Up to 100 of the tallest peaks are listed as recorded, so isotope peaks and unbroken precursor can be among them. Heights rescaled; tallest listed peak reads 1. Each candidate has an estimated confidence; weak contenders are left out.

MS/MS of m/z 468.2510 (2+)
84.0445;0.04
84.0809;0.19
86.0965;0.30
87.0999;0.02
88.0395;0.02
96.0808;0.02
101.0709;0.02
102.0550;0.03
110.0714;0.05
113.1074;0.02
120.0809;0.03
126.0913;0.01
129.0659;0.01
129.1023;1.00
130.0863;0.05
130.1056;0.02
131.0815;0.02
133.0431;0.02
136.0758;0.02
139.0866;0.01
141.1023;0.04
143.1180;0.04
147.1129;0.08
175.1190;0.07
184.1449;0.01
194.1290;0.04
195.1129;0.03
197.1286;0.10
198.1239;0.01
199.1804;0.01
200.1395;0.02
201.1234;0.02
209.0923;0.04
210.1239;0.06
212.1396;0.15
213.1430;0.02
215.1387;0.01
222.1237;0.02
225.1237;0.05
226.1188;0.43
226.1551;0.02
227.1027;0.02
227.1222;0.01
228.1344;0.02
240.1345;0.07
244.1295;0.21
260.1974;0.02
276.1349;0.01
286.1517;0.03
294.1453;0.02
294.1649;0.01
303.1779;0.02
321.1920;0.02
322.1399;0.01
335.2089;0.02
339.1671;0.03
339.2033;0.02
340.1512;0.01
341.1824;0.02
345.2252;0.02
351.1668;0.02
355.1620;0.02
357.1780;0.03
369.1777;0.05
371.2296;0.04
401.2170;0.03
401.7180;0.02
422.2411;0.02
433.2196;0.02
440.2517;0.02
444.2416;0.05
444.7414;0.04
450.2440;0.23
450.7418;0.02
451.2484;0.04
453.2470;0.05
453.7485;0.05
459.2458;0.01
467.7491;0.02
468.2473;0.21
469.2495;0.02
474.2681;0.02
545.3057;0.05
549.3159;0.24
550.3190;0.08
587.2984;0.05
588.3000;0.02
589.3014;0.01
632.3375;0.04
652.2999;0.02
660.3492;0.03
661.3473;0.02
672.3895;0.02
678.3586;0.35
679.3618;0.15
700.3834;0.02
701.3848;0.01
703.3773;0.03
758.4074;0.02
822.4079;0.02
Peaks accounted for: none made
Shortlist: no confident match
Observed mass: 934.487 Da

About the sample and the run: The material is from Borreliella burgdorferi. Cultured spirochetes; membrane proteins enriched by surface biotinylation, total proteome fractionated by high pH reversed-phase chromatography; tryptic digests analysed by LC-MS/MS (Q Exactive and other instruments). Sample details: run type: fraction series; strain: B31-5A4; extract: total proteome, high pH reversed-phase fractionation; fraction: fraction 14.